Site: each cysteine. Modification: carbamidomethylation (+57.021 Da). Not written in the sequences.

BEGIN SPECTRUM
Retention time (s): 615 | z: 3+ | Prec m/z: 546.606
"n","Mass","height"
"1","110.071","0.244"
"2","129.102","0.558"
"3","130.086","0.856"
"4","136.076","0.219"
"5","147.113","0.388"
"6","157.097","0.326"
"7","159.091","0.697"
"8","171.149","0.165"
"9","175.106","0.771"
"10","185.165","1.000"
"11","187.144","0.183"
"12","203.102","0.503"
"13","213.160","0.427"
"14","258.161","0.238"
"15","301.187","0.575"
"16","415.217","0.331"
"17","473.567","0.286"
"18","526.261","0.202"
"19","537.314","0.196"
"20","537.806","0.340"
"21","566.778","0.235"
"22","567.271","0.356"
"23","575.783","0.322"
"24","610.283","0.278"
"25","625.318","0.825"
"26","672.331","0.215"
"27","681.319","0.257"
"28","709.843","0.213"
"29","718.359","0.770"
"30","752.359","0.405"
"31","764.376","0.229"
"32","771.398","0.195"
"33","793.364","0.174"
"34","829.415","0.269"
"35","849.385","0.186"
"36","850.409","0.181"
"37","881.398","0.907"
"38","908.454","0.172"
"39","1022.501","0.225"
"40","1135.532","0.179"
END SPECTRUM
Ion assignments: 147.11 (y1) | 301.19 (y3) | 672.33 (y6) | 771.40 (y7) | 908.45 (y8) | 1022.50 (y9) | 575.78 (y10 2+) | 625.32 (y11 2+) | 718.36 (y12 2+) | 203.10 (b2) | 129.10 (y1-H2O) | 130.09 (y1-NH3) | 526.26 (y5-H2O) | 566.78 (y10-H2O 2+) | 567.27 (y10-NH3 2+) | 709.84 (y12-NH3 2+) | 175.11 (a2) | 110.07 (imm(H)) | 159.09 (imm(W))
Best match: TTWVQNHVQENPGK
Est. probability: 0.99
Also possible: none found
Modified residues: none | Molecular formula: C71H108N22O23

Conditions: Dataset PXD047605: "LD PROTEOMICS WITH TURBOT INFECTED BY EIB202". Origin (species): Scophthalmus maximus. Conditions of this sample: material: liver lipid droplets; time: 48 hours post-injection; treatment: PBS injection (control). Protease: trypsin. The fragmentation method was HCD, and the measurements were made on Q Exactive HF.